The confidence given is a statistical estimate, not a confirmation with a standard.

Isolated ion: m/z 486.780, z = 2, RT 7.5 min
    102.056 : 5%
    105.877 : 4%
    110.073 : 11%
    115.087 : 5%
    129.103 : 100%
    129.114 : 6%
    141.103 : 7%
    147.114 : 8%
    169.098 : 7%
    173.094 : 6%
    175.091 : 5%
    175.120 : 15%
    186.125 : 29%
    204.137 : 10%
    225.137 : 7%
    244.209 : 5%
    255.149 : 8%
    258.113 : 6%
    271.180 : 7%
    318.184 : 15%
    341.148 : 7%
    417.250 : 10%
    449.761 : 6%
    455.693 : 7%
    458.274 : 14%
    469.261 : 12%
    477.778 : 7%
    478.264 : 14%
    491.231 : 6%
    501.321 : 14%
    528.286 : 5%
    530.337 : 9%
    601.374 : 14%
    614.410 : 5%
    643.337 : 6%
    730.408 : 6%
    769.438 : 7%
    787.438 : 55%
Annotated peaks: 102.06 is imm(E), 129.10 is y(1)-H2O, 147.11 is y(1), 169.10 is b(2)-NH3, 186.13 is b(2), 204.14 is y(2), 225.14 is b(3)-H2O, 258.11 is GEA internal, 318.18 is y(3), 417.25 is y(4), 449.76 is y(9)-NH3^2+, 458.27 is y(9)^2+, 477.78 is parent-H2O^2+, 478.26 is parent-NH3^2+, 530.34 is y(5), 601.37 is y(6), 730.41 is y(7), 769.44 is b(8), 787.44 is y(8)
Leading candidate: GKGEALVNGK
Conf.: 99%
PTMs: none | Elemental formula: C41H73N13O14 | Theoretical neutral mass: 971.5400 Da | Precursor neutral mass: 971.545 Da | Order taken from the database: none

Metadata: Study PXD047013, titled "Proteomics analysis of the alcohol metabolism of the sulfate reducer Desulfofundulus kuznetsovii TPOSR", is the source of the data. This one is from Desulfofundulus sp. TPOSR. Recorded for this sample: strain: TPOSR (DSM 110707); genome: GCF_011393055.1; material: cells; treatment: methanol (20 mM) as electron donor; time: mid-exponential phase. The digestion used trypsin. Recorded with HCD fragmentation (instrument: Orbitrap Exploris 480).